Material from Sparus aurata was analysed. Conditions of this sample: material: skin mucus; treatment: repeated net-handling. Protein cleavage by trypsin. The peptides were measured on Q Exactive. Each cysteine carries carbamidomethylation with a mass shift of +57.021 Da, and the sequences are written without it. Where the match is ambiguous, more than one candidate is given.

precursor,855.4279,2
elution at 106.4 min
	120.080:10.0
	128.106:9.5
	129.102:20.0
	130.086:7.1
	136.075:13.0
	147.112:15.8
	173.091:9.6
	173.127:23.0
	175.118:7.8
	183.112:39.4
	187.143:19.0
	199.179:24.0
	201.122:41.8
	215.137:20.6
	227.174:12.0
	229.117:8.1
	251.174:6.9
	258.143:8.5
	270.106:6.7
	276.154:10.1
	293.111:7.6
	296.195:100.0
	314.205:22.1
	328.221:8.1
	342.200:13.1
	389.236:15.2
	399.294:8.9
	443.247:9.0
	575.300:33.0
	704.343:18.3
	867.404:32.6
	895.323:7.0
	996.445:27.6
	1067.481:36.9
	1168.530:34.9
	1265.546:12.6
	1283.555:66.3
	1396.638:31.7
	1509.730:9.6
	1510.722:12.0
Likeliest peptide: VTLLDTAEYEGEIEK - high, 99%
Mods: none
Formula: C75H120N16O29
Calculated mass: 1708.8407 Da
Precursor mass error: +0.3 ppm
Bond coverage: 12 of 14
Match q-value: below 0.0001
From protein: Erythrocyte membrane protein band 4.1 like 1 (EPB41L1, A0A671Z3M3)
Organism: Sparus aurata
Order taken from the database: V1-T2, G11-E12
Peak annotations: 147.112 = y(1) +K, 276.154 = y(2) +E, 389.236 = y(3) +I, 575.300 = y(5) +GE, 704.343 = y(6) +E, 867.404 = y(7) +Y, 996.445 = y(8) +E, 1067.481 = y(9) +A, 1168.530 = y(10) +T, 1283.555 = y(11) +D, 1396.638 = y(12) +L, 1509.730 = y(13) +L, 201.122 = b(2) +VT, 314.205 = b(3) +L, 129.102 = y(1)-H2O, 130.086 = y(1)-NH3, 258.143 = y(2)-H2O, 1265.546 = y(11)-H2O, 183.112 = b(2)-H2O, 296.195 = b(3)-H2O, 173.127 = a(2), 173.091 = TA internal, 187.143 = TL-CO internal, 199.179 = LL-CO internal, 215.137 = TL internal, 227.174 = LL internal, 229.117 = LD internal, 293.111 = EY internal, 328.221 = TLL internal, 342.200 = LLD internal, 443.247 = TLLD internal, 136.075 = imm(Y), 1510.722 = y(13) isotope